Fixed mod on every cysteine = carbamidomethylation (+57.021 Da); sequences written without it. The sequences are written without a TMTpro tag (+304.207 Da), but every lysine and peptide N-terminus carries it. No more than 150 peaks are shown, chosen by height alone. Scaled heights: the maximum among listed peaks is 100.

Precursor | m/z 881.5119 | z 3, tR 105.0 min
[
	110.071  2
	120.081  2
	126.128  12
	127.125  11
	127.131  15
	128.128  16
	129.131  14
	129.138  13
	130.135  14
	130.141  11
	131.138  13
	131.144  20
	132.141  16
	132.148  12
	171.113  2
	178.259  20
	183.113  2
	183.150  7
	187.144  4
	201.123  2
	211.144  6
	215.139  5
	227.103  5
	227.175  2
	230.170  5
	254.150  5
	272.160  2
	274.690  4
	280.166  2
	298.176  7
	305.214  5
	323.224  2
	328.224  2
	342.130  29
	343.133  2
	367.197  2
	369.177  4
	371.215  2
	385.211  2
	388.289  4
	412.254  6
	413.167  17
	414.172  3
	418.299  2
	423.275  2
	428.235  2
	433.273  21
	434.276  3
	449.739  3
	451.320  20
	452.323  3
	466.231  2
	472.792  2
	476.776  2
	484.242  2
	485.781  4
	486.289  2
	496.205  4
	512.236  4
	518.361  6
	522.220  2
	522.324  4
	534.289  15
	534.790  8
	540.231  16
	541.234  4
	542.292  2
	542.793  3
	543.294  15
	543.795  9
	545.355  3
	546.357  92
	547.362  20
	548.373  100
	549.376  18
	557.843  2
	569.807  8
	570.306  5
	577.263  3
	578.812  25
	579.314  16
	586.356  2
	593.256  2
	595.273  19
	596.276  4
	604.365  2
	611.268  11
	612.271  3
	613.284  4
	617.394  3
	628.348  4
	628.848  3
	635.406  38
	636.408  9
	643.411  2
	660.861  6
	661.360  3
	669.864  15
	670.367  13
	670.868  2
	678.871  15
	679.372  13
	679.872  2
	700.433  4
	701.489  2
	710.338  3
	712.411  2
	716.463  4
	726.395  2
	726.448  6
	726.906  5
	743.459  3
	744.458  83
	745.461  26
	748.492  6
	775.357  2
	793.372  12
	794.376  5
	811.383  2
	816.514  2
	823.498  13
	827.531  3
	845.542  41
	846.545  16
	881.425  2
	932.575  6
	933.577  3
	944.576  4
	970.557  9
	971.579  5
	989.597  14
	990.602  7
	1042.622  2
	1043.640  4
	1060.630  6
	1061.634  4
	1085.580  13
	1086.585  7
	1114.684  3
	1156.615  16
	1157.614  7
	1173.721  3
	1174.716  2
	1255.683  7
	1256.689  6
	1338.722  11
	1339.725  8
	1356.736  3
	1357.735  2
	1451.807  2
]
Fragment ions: 451.320 y(1) | 548.373 y(2) | 274.690 y(2)++ | 635.406 y(3) | 748.492 y(4) | 845.542 y(5) | 423.275 y(5)++ | 932.575 y(6) | 989.597 y(7) | 1060.630 y(8) | 1173.721 y(9) | 433.273 b(1) | 546.357 b(2) | 643.411 b(3) | 744.458 b(4) | 970.557 b(6) | 1085.580 b(7) | 1156.615 b(8) | 1255.683 b(9) | 1356.736 b(10) | 617.394 y(3)-H2O | 827.531 y(5)-H2O | 971.579 y(7)-H2O | 1042.622 y(8)-H2O | 726.448 b(4)-H2O | 823.498 b(5)-H2O | 1338.722 b(10)-H2O | 1451.807 b(11)-H2O | 518.361 a(2) | 716.463 a(4) | 171.113 internal AV | 183.113 internal VT-H2O | 183.150 internal IP-CO | 187.144 internal TI-CO | 201.123 internal VT | 211.144 internal IP | 215.139 internal TI | 227.103 internal PE | 227.175 internal IL | 254.150 internal AVT-H2O | 272.160 internal AVT | 280.166 internal SPL-H2O | 298.176 internal SPL | 328.224 internal TIL | 342.130 internal PED | 385.211 internal SPLS | 413.167 internal PEDA | 512.236 internal PEDAV | 540.231 internal PTPED | 611.268 internal PTPEDA | 613.284 internal PEDAVT | 305.214 intact tag | 126.128 tag reporter | 127.125 tag reporter | 127.131 tag reporter | 128.128 tag reporter | 129.131 tag reporter | 129.138 tag reporter | 130.135 tag reporter | 130.141 tag reporter | 131.138 tag reporter | 131.144 tag reporter | 132.141 tag reporter | 132.148 tag reporter | 343.133 internal PED 13C | 414.172 internal PEDA 13C | 434.276 b(1) 13C | 452.323 y(1) 13C | 541.234 internal PTPED 13C | 547.362 b(2) 13C | 549.376 y(2) 13C | 612.271 internal PTPEDA 13C | 636.408 y(3) 13C | 745.461 b(4) 13C | 846.545 y(5) 13C | 933.577 y(6) 13C | 990.602 y(7) 13C | 1061.634 y(8) 13C | 1086.585 b(7) 13C | 1157.614 b(8) 13C | 1174.716 y(9) 13C | 1256.689 b(9) 13C | 1339.725 b(10)-H2O 13C | 1357.735 b(10) 13C
Possible peptides:
* QIPTPEDAVTILAGSPLSPK: 0.99
Mods: only the fixed ones | Formula: C107[13C]14H202N24[15N]4O36 | Monoisotopic mass: 2641.5188 Da | Precursor error: -1.9 ppm | Intensity explained: 74% | Bond coverage: 18 of 19 | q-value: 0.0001 | Taxon: Mus musculus

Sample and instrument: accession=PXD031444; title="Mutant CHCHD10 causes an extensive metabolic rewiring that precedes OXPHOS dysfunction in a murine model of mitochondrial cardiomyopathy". organism=Mus musculus. The proteins underwent trypsin digestion. The spectra come from Orbitrap Fusion Lumos, and fragmentation was by HCD.